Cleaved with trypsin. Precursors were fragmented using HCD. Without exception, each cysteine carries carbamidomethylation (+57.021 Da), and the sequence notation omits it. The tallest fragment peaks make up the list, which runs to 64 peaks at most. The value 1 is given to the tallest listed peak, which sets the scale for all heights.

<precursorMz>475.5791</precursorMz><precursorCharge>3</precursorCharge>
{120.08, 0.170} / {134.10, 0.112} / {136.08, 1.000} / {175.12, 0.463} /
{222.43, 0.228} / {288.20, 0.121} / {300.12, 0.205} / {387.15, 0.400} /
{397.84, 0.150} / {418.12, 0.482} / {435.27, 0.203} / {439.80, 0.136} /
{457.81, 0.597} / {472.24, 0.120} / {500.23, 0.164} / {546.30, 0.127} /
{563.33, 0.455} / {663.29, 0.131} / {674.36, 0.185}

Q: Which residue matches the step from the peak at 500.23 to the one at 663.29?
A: They sit 163.06 apart, and that matches tyrosine (Y) (residue mass 163.06).

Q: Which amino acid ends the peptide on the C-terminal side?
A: It is arginine (R).

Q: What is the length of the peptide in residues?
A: Number of residues: 12.

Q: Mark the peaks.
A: 175.12 y1 | 288.20 y2 | 435.27 y3 | 563.33 y4 | 387.15 b4 | 500.23 b5 | 663.29 b6 | 546.30 y4-17 | 674.36 y5-17 | 472.24 a5 | 300.12 internal PSD | 120.08 imm(F) | 136.08 imm(Y)

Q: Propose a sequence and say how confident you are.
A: SPSDIYAQQFLR (prob. 0.99)